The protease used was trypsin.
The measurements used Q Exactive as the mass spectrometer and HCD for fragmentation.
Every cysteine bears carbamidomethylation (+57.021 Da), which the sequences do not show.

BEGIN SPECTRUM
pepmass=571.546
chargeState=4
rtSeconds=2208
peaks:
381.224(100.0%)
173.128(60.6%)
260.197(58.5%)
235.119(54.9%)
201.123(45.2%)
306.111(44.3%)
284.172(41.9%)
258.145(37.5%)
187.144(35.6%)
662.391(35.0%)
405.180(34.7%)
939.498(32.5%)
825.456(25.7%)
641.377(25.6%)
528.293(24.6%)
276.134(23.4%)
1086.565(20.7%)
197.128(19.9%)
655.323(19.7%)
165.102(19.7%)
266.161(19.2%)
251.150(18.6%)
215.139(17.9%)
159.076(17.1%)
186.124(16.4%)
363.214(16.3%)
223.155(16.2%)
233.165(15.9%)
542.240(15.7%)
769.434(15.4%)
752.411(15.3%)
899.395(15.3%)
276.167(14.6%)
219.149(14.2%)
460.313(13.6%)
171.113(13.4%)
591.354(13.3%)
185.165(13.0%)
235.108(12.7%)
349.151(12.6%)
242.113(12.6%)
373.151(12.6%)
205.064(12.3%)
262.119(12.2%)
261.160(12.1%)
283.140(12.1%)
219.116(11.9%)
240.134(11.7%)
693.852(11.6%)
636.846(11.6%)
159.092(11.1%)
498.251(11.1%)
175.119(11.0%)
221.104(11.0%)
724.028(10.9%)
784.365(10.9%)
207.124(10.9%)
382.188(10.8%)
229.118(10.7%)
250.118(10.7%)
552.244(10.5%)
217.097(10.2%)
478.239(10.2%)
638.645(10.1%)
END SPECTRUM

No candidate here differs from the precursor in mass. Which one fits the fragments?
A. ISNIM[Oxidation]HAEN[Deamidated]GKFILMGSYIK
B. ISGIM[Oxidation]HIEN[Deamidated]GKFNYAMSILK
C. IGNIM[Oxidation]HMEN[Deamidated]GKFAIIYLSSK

Candidate B: ISGIM[Oxidation]HIEN[Deamidated]GKFNYAMSILK. Matched b and y ions stand at 3 for A, 13 for B and 2 for C.

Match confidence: 0.85
Annotated peaks:
y2+	260.197
y3++	187.144
y4+	460.313
y5+	591.354
y6+	662.391
y7+	825.456
y8+	939.498
y9+	1086.565
y12++	693.852
y19+++	724.028
b2+	201.123
b3+	258.145
b6+	655.323
b3-H2O+	240.134
a2+	173.128
internal NYA	349.151
internal SGIM[Oxidation]	405.180